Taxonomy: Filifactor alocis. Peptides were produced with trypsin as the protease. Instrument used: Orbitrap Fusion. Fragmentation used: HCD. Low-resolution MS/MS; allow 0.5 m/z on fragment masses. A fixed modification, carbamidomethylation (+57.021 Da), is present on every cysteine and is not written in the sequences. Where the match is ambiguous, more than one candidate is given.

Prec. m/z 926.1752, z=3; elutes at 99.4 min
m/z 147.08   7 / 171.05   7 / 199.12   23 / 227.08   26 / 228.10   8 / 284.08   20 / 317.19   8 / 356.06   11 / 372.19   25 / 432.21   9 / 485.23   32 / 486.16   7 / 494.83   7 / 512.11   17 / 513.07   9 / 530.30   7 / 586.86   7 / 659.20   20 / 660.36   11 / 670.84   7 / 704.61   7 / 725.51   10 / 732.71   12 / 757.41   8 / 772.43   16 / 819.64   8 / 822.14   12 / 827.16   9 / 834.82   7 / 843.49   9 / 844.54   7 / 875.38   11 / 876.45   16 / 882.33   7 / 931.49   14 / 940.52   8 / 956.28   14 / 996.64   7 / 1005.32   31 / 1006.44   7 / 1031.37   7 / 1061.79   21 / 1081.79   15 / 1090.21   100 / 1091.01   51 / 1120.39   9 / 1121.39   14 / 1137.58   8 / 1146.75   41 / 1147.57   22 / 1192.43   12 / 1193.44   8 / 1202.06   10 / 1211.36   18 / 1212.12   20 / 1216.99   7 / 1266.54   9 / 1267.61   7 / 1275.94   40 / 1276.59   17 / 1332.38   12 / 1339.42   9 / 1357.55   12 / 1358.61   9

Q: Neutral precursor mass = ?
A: Taking the proton mass 1.00728 off the m/z and then multiplying by 3 gives 2775.504 Da.

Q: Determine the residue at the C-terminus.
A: K (lysine).

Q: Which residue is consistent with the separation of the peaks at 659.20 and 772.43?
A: The spacing of 113.23 matches leucine or isoleucine (L/I), whose residue mass is 113.08.

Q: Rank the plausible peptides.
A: ILEEIGLEQVGTHGTTAALALLNDAVK, high, 99%

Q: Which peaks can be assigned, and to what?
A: 147.08 y1, 199.12 a2, 227.08 b2, 317.19 y3, 356.06 b3, 432.21 y4, 485.23 b4, 486.16 b4 isotope, 659.20 y6, 660.36 y6 isotope, 772.43 y7, 827.16 y17(2+), 843.49 y8, 875.38 b17(2+), 876.45 y18(2+), 931.49 y19-H2O(2+), 940.52 y19(2+), 956.28 y9, 1005.32 y20(2+), 1061.79 y21(2+), 1090.21 y22(2+), 1137.58 y23-H2O(2+), 1146.75 y23(2+), 1202.06 y24-H2O(2+), 1211.36 y24(2+), 1266.54 b25(2+) or y25-H2O(2+), 1275.94 y25(2+), 1332.38 y26(2+), 1357.55 y14, 1358.61 y14 isotope

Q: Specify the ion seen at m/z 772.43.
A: m/z 772.43 is assigned as y7, that is, the last 7 residues (LLNDAVK), charge 1+.

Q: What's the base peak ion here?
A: The peak at m/z 1090.21 belongs to y22(2+), i.e. the last 22 residues (GLEQVGTHGTTAALALLNDAVK), charge 2+.

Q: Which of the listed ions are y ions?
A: y1, y3, y4, y6, y7, y8, y9, y14, y17, y18, y19, y20, y21, y22, y23, y24, y25 and y26.